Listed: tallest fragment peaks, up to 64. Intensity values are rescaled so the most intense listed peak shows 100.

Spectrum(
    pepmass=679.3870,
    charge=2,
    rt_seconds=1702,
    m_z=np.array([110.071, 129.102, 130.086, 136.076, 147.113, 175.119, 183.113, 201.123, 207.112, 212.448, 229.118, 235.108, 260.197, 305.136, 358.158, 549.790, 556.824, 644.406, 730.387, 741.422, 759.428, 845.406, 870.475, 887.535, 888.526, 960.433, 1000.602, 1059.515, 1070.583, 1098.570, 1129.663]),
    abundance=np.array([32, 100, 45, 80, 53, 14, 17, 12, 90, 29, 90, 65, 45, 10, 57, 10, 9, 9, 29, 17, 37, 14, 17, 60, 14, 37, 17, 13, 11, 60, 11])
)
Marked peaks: 147.113 [y1 +K], 260.197 [y2 +I], 644.406 [y5 +RVQ[Deamidated]], 759.428 [y6 +D], 887.535 [y7 +K], 1000.602 [y8 +L], 1129.663 [y9 +E], 229.118 [b2 +LD], 358.158 [b3 +E], 870.475 [b7], 1098.570 [b9 +VQ[Deamidated]], 549.790 [b9++], 129.102 [y1-H2O], 130.086 [y1-NH3], 741.422 [y6-H2O], 556.824 [y9-NH3++], 201.123 [a2], 1070.583 [a9]
Sequence: LDELKDRVQ[Deamidated]IK (confidence 0.98)
Precursor mass error: -1.3 ppm; Intensity explained: 60%; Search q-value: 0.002; Measured neutral mass: 1356.759 Da; Residues whose order the peaks leave open: L1-D2, V8-Q9

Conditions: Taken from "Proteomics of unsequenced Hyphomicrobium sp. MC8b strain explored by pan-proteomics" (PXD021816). Material from Hyphomicrobium sp. MC8b was analysed. Recorded for this sample: strain: MC8b; material: cells; medium: mineral minimal medium; time: exponential phase; genome: PRJEB40967. The proteins were cleaved with trypsin. The instrument was Q Exactive HF.